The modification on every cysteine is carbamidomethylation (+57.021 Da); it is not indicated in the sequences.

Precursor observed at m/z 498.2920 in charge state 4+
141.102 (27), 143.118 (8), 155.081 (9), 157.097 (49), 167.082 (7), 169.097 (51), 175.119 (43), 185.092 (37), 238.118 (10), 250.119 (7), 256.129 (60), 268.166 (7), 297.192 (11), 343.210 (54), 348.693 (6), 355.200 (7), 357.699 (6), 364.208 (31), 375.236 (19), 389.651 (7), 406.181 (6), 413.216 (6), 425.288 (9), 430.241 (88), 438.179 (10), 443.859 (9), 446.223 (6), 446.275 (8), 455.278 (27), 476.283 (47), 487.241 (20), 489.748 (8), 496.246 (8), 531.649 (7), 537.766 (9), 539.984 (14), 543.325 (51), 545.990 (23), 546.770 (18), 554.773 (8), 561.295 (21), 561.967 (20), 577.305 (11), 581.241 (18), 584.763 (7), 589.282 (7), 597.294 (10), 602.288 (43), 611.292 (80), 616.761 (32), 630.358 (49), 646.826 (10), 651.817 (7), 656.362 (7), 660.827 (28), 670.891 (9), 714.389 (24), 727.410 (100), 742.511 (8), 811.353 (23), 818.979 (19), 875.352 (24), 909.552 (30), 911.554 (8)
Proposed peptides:
  SPAVPAKKAKSPTPSLSPAR, good, 90%
Molecular formula: C88H152N26O26
Theoretical neutral mass: 1989.1371 Da
Precursor mass error: +0.9 ppm
Bond coverage: 9 of 19
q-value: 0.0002
From protein: Serine/arginine repetitive matrix protein 1 (Srrm1, Q52KI8)
Protein positions: 822-841
Observed mass: 1989.139 Da
Labelled peaks: 141.102 internal PA-CO, 157.097 a2, 167.082 b2-H2O, 169.097 internal PA, 175.119 y1, 185.092 b2, 238.118 b3-H2O, 256.129 b3, 268.166 internal PAV, 297.192 internal PAK, 343.210 y3, 355.200 b4, 364.208 y7²⁺, 413.216 y4-NH3, 425.288 internal PAKK, 430.241 y4, 543.325 y5, 545.990 y16³⁺, 630.358 y6, 727.410 y7

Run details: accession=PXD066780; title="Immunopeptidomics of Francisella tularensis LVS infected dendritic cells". Measurement was carried out with no protease digestion. Mass spectrometer: Q Exactive.